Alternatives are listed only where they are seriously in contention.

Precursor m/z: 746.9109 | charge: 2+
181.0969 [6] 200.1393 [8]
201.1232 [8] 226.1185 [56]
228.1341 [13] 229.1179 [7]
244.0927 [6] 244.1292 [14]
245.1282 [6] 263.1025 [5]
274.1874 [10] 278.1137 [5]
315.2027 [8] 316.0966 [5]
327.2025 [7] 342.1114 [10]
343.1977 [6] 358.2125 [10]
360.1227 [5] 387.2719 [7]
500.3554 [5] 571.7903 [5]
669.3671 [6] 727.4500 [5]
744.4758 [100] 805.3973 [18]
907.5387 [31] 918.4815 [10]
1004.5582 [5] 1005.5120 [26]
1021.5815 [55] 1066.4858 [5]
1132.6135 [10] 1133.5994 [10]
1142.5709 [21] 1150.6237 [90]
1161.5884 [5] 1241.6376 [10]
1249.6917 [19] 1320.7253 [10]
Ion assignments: 201.1232 (internal VE-CO), 226.1185 (b3-H2O), 229.1179 (internal VE), 244.0927 (internal EN), 244.1292 (b3), 245.1282 (internal PF), 274.1874 (y2), 278.1137 (internal NY), 315.2027 (a4), 343.1977 (b4), 358.2125 (internal PFL), 387.2719 (y3), 500.3554 (y4), 727.4500 (y6-NH3), 744.4758 (y6), 907.5387 (y7), 1004.5582 (y8-NH3), 1021.5815 (y8), 1132.6135 (y9-H2O), 1133.5994 (y9-NH3), 1150.6237 (y9), 1249.6917 (y10), 1320.7253 (y11)
ID: ATAVENYPFLIVR (prob. 0.99)
Mods: none | Theoretical neutral mass: 1491.8086 Da | Mass error: -0.9 ppm | Cleavages seen: 9 of 12 | Source protein: Aminoglycoside phosphotransferase domain-containing protein (CT2055, Q8KAU7) | Residues: 53-65 | Order not fixed by the main ion series: A1-T2, P8-F9, V12-R13
Further peaks fit a co-eluting peptide: ETM[Oxidation]GSVDFIVHSIGMSQNIR, charge 3, m/z 746.36; its peaks: 805.3973 (y7), 918.4815 (y8), 1005.5120 (y9), 1142.5709 (y10), 1241.6376 (y11)

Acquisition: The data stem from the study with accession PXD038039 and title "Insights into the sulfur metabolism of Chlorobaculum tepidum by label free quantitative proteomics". Taxonomy: Chlorobaculum tepidum TLS. The sample: material: whole cell lysate; time: 20 hours post incubation. The peptides come from proteins digested with trypsin. The fragmentation method was HCD.